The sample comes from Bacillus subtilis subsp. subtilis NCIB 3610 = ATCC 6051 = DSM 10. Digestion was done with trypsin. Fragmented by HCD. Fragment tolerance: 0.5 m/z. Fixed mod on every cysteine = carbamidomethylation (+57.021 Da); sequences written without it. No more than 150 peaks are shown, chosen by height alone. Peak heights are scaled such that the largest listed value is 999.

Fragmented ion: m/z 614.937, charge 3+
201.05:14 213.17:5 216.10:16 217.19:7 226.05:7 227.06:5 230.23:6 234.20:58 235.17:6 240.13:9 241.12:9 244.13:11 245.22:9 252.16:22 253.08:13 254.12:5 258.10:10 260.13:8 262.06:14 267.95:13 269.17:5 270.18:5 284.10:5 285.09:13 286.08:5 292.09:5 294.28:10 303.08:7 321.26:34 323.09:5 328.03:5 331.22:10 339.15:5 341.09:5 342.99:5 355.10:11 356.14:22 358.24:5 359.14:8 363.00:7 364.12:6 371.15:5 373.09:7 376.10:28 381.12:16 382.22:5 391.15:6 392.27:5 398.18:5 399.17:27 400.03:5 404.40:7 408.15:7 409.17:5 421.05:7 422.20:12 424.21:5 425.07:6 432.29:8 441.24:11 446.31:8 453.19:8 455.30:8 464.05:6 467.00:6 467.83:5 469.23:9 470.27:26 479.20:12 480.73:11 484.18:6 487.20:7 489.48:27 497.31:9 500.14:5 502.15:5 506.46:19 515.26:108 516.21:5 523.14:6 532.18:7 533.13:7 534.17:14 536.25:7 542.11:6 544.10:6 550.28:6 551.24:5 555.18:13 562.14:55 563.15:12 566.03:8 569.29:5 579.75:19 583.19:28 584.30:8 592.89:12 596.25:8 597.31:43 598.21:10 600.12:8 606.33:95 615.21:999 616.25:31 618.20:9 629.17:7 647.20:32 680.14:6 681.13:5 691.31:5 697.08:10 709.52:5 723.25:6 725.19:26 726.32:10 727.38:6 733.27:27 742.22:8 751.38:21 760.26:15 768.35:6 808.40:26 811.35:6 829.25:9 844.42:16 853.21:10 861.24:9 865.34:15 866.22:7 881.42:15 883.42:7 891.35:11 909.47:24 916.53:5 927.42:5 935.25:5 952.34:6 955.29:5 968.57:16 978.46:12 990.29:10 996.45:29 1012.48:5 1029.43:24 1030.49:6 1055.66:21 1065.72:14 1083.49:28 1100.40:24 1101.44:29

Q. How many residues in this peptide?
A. Number of residues: 14.

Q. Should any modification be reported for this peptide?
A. Nope.

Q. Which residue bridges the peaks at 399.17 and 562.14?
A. The distance between the peaks is 162.97, which fits the residue mass of tyrosine (Y), 163.06.

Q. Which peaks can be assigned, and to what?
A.
| m/z | ion |
|---|---|
| 262.06 | y2 +DK |
| 376.10 | y3 +N |
| 618.20 | y5 +EI |
| 733.27 | y6 +D |
| 861.24 | y7 +Q |
| 990.29 | y8 +E |
| 399.17 | b3 +HNF |
| 562.14 | b4 +Y |
| 725.19 | b5 +Y |
| 1101.44 | y9-NH3 |
| 381.12 | b3-H2O |
| 371.15 | a3 |
| 534.17 | a4 |
| 382.22 | b3-H2O isotope |
| 400.03 | b3 isotope |
| 563.15 | b4 isotope |
| 726.32 | b5 isotope |

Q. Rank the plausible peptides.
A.
1) HNFYYQEQDEINDK: 99%

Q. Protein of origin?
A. Kanosamine-6-phosphate phosphatase (ntdB, O07565), residues 152 to 165.

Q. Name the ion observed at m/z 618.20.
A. What appears at m/z 618.20 is y5, namely the last 5 residues (EINDK), charge 1+.

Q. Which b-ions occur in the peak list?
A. b3, b4 and b5.